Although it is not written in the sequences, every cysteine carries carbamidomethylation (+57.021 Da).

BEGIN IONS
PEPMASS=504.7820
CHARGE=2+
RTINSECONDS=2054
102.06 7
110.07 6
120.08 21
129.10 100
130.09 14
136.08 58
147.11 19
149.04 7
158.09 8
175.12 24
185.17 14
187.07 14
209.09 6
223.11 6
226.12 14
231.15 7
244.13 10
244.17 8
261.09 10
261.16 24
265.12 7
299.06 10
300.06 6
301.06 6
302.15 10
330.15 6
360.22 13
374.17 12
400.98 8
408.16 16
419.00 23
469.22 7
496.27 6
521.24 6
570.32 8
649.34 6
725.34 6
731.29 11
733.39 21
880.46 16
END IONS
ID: KFMEIVNK
ID confidence: very strong
PTMs: none | Chemical formula: C46H77N11O12S | Error: +2.0 ppm | Backbone bonds with an ion: 5 of 7 | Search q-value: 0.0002 | Protein match: Aminotransferase (CD630_36640, Q181R8) | Taxon: Clostridioides difficile
Ion assignments: 147.11: y1 | 261.16: y2 | 360.22: y3 | 733.39: y6 | 880.46: y7 | 649.34: b5 | 129.10: y1-H2O | 130.09: y1-NH3 | 244.13: y2-NH3 | 496.27: parent-NH3++ | 374.17: MEI internal | 408.16: FME internal | 521.24: FMEI internal | 102.06: immonium E | 120.08: immonium F

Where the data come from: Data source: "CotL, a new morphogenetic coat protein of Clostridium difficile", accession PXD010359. Biological source: Clostridioides difficile 630. Sample conditions: strain: 630; material: spores; extract: total spore proteins, urea 8 M. Proteolysis: trypsin. Recorded with HCD fragmentation (instrument: Q Exactive HF).